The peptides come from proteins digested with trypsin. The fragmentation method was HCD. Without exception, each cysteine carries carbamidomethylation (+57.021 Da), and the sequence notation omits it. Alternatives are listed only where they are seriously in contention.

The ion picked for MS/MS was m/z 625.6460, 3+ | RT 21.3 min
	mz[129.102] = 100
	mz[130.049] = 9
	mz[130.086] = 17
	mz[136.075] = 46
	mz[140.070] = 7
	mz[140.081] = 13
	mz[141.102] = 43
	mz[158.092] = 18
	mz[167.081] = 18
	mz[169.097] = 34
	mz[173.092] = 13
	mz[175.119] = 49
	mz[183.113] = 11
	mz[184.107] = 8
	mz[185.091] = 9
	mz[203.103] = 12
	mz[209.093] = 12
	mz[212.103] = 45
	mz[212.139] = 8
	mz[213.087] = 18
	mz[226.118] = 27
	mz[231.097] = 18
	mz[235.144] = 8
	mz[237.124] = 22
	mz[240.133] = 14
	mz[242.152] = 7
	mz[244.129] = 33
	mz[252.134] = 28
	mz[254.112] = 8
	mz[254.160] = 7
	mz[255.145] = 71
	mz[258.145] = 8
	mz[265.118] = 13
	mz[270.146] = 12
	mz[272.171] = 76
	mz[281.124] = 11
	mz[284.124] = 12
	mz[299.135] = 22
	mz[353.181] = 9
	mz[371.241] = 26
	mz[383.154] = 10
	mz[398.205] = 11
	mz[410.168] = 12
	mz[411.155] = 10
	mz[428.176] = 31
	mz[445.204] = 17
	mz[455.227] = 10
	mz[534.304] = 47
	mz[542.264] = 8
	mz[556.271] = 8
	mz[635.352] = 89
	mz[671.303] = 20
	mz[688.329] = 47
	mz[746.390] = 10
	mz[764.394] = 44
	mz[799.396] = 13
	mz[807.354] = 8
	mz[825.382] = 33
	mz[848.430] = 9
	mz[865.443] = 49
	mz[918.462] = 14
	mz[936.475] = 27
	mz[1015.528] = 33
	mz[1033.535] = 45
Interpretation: unknown